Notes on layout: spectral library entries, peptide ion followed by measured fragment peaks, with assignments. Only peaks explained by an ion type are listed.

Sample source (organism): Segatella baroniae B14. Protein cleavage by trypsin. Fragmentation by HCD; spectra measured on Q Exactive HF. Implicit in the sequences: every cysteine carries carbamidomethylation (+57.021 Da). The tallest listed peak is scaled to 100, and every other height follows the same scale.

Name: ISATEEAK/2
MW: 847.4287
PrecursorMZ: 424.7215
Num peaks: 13
74.061 4 immonium T
86.097 100 immonium L/I
129.103 7 y1-H2O
147.113 5 y1
173.092 5 int. AT
173.129 14 a2
183.114 5 b2-H2O
201.124 12 b2
218.150 10 y2
347.186 5 y3
577.280 7 y5
648.319 22 y6
735.349 30 y7
Probability correct: 0.99

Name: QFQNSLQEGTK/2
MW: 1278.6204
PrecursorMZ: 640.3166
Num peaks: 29
101.071 45 a1
120.081 29 immonium F
129.102 28 y1-H2O
130.086 12 y1-NH3
147.113 25 y1
248.138 42 a2
258.125 26 b2-H2O
259.107 29 b2-NH3
276.134 28 b2
305.182 47 y3
386.183 11 b3-H2O
387.166 31 b3-NH3
404.193 9 b3
416.218 14 y4-H2O
434.225 40 y4
493.748 13 y9-H2O^2
544.274 12 y5-H2O
545.258 23 y5-NH3
562.284 34 y5
588.243 11 b5-NH3
631.313 100 parent-H2O^2
675.368 31 y6
762.400 46 y7
828.398 10 b7-H2O
859.418 22 y8-NH3
876.442 60 y8
986.488 8 y9-H2O
987.476 34 y9-NH3
1004.501 32 y9
Probability correct: 0.99

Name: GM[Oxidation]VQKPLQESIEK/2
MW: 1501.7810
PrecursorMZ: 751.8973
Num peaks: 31
129.102 19 y1-H2O
130.086 7 y1-NH3
147.113 11 y1
205.064 41 b2
228.134 13 int. VQ
240.134 26 b3-CH4SO
257.161 10 int. QK
258.144 14 y2-H2O
276.158 13 y2
304.132 19 b3
339.202 7 int. PLQ
368.193 8 b4-CH4SO
389.239 4 y3
432.191 9 b4
468.244 8 int. PLQE
476.271 13 y4
536.307 5 y9^2
591.330 4 y10-H2O^2
591.824 8 y10-NH3^2
605.316 8 y5
649.869 8 y11^2
719.898 64 parent-CH4SO^2
733.367 6 y6
743.389 6 parent-NH3^2
925.498 7 y8-H2O
943.509 100 y8
1071.605 28 y9
1114.550 6 b10
1182.639 9 y10-NH3
1199.662 10 y10
1298.725 6 y11
Probability correct: 0.99

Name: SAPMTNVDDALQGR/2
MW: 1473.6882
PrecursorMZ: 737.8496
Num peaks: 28
131.081 10 a2
159.076 4 b2
175.119 4 y1
201.105 47 int. PM-CO
216.098 5 int. TN
229.100 36 int. PM
232.140 15 y2
256.129 13 b3
312.136 9 int. PMT-H2O
330.147 23 int. PMT
360.198 13 y3
444.190 15 int. PMTN
473.283 11 y4
543.259 14 int. PMTNV
544.321 33 y5
601.282 5 y11-H2O^2
649.810 37 y12-H2O^2
658.289 5 int. PMTNVD
658.816 71 y12^2
774.373 83 y7
873.441 36 y8
970.457 5 y9-NH3
987.484 54 y9
1070.525 4 y10-H2O
1071.511 6 y10-NH3
1088.531 100 y10
1219.571 29 y11
1316.623 14 y12
Probability correct: 0.99

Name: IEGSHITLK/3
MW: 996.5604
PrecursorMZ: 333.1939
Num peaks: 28
84.045 3 immonium E-H2O
84.081 21 immonium K-NH3
86.097 100 immonium L/I
102.055 5 immonium E
110.072 8 immonium H
129.102 21 y1-H2O
130.086 19 y1-NH3
147.113 23 y1
215.139 9 a2
225.098 1 int. SH
243.134 2 b2
251.151 2 int. HI
260.197 5 y2
282.120 4 int. GSH
306.197 7 y5^2
349.714 3 y6^2
361.245 7 y3
369.220 2 y7-H2O^2
378.224 7 y7^2
395.204 2 int. GSHI
411.162 2 int. EGSH
433.740 13 y8-H2O^2
474.329 6 y4
496.251 4 a5
506.236 4 b5-H2O
524.246 2 b5
611.388 2 y5
720.370 2 b7-H2O
Probability correct: 0.99